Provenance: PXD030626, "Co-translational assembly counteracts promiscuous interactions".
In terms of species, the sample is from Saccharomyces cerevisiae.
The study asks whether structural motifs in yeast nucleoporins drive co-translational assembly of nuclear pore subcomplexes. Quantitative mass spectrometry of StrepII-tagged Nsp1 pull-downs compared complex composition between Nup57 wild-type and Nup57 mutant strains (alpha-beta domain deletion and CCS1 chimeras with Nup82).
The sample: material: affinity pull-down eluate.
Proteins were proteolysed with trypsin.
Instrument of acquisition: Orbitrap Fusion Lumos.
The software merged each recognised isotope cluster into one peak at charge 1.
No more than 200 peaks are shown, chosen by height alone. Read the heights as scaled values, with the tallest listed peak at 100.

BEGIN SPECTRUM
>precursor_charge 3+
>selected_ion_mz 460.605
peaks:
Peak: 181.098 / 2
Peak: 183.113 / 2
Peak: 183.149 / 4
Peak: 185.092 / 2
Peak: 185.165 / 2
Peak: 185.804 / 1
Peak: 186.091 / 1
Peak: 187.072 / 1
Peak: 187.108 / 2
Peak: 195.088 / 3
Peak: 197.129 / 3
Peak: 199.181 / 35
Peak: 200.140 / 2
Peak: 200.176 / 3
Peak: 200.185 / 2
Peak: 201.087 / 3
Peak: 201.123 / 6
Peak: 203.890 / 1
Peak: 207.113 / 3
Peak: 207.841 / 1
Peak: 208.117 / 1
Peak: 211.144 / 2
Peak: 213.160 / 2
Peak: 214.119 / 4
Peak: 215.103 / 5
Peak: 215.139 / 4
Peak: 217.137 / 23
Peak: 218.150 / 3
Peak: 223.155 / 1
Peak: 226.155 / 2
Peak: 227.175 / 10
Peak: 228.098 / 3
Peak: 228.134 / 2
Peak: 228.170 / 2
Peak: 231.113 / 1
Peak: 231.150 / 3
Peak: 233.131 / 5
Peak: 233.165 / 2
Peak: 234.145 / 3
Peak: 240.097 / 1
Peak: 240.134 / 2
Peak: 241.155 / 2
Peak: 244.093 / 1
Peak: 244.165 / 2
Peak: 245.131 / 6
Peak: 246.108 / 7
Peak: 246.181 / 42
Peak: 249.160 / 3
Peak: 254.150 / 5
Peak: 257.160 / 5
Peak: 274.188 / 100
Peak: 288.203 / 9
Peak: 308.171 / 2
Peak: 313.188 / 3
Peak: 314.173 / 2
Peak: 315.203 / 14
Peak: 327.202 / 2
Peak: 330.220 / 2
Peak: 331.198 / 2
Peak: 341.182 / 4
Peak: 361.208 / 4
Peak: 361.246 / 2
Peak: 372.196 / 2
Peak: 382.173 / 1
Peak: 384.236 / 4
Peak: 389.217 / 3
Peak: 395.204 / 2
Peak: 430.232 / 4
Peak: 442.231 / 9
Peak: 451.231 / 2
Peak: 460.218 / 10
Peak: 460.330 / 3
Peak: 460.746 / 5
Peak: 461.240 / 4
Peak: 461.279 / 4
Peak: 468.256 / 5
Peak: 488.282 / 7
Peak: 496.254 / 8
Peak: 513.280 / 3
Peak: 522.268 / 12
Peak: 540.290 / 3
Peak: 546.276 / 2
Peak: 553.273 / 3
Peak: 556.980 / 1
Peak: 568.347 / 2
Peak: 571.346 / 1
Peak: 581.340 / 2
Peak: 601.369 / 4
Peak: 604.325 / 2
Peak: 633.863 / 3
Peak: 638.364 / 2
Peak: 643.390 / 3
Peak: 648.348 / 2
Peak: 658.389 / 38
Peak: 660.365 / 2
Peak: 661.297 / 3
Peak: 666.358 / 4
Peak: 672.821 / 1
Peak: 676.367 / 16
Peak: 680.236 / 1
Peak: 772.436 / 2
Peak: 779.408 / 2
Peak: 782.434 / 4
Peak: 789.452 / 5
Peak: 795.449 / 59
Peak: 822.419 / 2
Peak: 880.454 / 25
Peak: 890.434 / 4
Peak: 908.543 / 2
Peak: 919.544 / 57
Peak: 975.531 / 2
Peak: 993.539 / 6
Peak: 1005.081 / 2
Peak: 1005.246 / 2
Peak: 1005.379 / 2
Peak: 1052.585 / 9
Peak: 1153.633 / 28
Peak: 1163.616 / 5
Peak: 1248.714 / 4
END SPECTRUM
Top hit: LLTGSIHGIVDVR (0.99)
Mods: none
Monoisotopic mass: 1378.7932 Da
Cleavages seen: 9 of 12
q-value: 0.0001
From protein: AP-3 complex subunit mu (APM3, P38153)
Position in protein: 235-247
Organism: Saccharomyces cerevisiae
Fragment annotation: y2 at 274.19, y3 at 389.22, y4 at 488.28, y5 at 601.37, y6 at 658.39, y7 at 795.45, y10 at 1052.59, y11 at 1153.63, y12²⁺ at 633.86, b2 at 227.18, y2-NH3 at 257.16, y12-H2O at 1248.71, a2 at 199.18, internal-SI-H2O at 183.11, internal-IV-CO at 185.17, internal-VD-CO at 187.11, internal-HG at 195.09, internal-LT-H2O at 197.13, internal-SI at 201.12, internal-IV at 213.16, internal-VD at 215.10, internal-LT at 215.14, internal-TGS-H2O at 228.10, internal-TGS at 246.11, internal-IHG at 308.17, internal-VDV at 314.17, internal-GSIH at 395.20, a2+i at 200.19